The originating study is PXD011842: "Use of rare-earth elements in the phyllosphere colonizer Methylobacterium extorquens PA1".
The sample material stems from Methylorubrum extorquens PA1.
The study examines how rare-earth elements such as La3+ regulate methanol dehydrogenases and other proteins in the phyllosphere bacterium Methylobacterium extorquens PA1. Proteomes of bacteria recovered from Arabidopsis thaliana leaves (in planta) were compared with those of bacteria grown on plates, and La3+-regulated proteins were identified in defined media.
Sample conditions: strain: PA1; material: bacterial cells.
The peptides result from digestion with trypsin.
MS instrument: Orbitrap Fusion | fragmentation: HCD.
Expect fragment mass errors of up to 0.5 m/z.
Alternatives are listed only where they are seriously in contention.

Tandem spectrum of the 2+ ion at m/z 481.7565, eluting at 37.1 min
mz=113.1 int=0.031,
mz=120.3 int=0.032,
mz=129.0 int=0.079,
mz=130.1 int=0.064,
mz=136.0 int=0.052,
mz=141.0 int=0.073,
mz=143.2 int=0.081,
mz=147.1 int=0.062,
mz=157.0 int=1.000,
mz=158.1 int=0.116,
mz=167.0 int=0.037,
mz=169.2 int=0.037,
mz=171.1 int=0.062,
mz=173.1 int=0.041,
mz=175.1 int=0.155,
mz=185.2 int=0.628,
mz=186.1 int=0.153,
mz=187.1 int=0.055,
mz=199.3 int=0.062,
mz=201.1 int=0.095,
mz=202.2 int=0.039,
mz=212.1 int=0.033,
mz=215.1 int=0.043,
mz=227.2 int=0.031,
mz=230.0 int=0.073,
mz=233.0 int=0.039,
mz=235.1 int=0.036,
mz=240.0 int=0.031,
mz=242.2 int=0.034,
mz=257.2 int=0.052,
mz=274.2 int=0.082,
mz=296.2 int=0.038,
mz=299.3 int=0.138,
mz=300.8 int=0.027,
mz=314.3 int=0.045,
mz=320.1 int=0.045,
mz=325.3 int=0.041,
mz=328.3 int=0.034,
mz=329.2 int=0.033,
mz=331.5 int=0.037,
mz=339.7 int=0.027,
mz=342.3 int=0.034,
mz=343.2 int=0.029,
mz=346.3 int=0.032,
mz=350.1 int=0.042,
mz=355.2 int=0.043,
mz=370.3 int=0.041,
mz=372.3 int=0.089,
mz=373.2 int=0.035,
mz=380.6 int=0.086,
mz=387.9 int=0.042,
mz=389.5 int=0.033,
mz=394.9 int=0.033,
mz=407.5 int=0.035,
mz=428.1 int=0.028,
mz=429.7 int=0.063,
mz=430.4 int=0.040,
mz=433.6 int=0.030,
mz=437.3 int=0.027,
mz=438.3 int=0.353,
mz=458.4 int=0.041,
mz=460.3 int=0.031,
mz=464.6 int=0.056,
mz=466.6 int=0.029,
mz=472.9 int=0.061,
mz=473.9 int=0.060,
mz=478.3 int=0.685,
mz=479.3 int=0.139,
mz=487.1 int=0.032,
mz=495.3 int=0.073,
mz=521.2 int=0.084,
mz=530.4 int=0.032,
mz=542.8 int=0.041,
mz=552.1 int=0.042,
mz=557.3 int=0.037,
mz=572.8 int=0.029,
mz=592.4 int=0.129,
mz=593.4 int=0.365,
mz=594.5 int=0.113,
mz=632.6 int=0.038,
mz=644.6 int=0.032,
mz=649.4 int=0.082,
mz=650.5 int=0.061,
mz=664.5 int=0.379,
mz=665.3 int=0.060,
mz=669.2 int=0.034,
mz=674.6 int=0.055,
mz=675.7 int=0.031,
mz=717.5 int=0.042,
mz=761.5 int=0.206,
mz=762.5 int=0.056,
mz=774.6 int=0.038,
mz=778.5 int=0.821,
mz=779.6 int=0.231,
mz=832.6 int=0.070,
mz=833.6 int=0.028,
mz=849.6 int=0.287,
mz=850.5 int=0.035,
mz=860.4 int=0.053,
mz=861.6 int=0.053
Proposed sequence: LANADGFVR [99%]
Mods: none
Monoisotopic mass: 961.4981 Da
Precursor mass error: +0.3 ppm
Share of listed intensity explained: 56%
Precursor neutral mass: 961.498 Da
Identified fragments: immonium F = 120.3 | a2 or y1-H2O = 157.0 | y1 = 175.1 | b2 = 185.2 | y2 = 274.2 | b3 = 299.3 | b4 = 370.3 | y4 = 478.3 | y4 13C = 479.3 | y5 = 593.4 | y5 13C = 594.5 | y6 = 664.5 | y6 13C = 665.3 | y7-NH3 = 761.5 | y7-NH3 13C = 762.5 | y7 = 778.5 | y7 13C = 779.6 | y8 = 849.6 | y8 13C = 850.5